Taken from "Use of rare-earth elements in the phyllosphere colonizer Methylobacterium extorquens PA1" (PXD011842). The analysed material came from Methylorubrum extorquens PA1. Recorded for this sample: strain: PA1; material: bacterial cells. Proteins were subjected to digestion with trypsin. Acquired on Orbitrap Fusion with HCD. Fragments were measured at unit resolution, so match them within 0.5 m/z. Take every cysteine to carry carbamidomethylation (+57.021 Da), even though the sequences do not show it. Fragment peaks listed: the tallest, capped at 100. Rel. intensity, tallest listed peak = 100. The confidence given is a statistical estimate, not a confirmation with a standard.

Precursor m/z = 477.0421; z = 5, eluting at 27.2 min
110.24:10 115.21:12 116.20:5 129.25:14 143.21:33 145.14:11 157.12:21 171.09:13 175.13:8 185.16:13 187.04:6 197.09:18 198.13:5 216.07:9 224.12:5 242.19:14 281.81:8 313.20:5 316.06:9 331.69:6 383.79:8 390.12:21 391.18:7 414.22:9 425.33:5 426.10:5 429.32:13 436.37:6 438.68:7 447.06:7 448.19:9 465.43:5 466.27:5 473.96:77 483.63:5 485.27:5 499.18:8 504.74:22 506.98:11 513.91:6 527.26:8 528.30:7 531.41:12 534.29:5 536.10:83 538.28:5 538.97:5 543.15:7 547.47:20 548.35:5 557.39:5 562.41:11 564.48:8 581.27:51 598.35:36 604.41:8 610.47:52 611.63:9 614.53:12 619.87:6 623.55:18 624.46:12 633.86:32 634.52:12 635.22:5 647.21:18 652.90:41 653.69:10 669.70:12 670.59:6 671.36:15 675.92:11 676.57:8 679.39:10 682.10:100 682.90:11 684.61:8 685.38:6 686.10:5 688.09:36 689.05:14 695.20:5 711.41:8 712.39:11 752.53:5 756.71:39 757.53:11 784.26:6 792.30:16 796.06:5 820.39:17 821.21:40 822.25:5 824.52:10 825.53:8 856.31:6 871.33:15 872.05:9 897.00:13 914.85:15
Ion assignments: y(1) +R (175.13), y(3) +KS (390.12), y(5) +GD (562.41), y(12)++ (688.09), y(13)++ +H (756.71), y(15)++ +GA (820.39), y(16)++ +T (871.33), y(16)+++ (581.27), y(17)++ +S (914.85), y(17)+++ (610.47), y(18)+++ +A (633.86), y(19)+++ +G (652.90), y(20)+++ +S (682.10), b(2) +AA (143.21), b(3) +V (242.19), b(14)++ (604.41), y(1)-H2O (157.12), b(3)-H2O (224.12), b(12)++ or y(13)+++ (504.74), immonium H (110.24), y(3) isotope (391.18)
ID: AAVPSGASTGAHEAVELRDGDKSR
Reliability: very high
Alternative assignments: none in contention
Elemental formula: C97H161N33O37
Explained intensity: 38%
Bond coverage: 14 of 23
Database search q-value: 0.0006
Precursor neutral mass: 2380.174 Da
Residues the ladder does not order: G10-A11, E13-A14, V15-D19, G20-D21, K22-S23